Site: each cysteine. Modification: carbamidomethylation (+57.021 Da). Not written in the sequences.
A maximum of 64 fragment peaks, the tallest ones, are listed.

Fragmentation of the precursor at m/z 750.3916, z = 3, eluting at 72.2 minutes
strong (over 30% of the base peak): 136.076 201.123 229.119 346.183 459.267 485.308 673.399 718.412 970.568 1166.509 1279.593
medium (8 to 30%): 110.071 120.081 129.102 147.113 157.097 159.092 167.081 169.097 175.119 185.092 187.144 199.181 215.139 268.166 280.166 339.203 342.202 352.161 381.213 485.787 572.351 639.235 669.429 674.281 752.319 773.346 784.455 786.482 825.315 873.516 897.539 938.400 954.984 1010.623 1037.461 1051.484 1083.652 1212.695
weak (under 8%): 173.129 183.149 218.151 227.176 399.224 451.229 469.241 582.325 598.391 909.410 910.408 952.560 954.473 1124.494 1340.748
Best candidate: DLLWDEHQELPSITILGNR
Estimated probability: 0.99
Next best: none
Elemental formula: C100H157N27O32 | Theoretical neutral mass: 2248.1488 Da | Precursor error: +1.9 ppm | Intensity explained: 63% | Cleavages seen: 13 of 18 | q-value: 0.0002 | Neutral mass: 2248.153 Da | Residues the ladder does not order: D1-L2, W4-H7, G17-N18
Fragment ions: 970.57 = y9 | 201.12 = a2 | 673.40 = y6 | 229.12 = b2 | 459.27 = y4 | 1166.51 = b9 | 1279.59 = b10 | 346.18 = y3 | 572.35 = y5 | 873.52 = y8 | 786.48 = y7 | 185.09 = PS internal | 485.79 = y9^2+ | 159.09 = immonium W | 175.12 = y1 | 342.20 = b3 | 110.07 = immonium H | 215.14 = IT internal | 199.18 = LL-28 internal | 1212.70 = y11 | 187.14 = IT-28 internal | 1083.65 = y10 | 157.10 = PS-28 internal | 167.08 = PS-18 internal | 1037.46 = b8 | 1340.75 = y12 | 227.18 = LL internal | 910.41 = b7 iso1 | 952.56 = y9-18 | 909.41 = b7 | 399.22 = PSIT internal
Likely interfering peptide: AGVEEGMVPGGGTVLIDAIPAVAK [z=3] - 147.11 = y1 | 218.15 = y2 | 485.31 = y5 | 598.39 = y6 | 669.43 = y7 | 674.28 = b7 | 773.35 = b8 | 784.46 = y8 | 897.54 = y9 | 1010.62 = y10

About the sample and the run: Protease: trypsin. The instrument was Orbitrap Exploris 480, and the fragmentation method was HCD.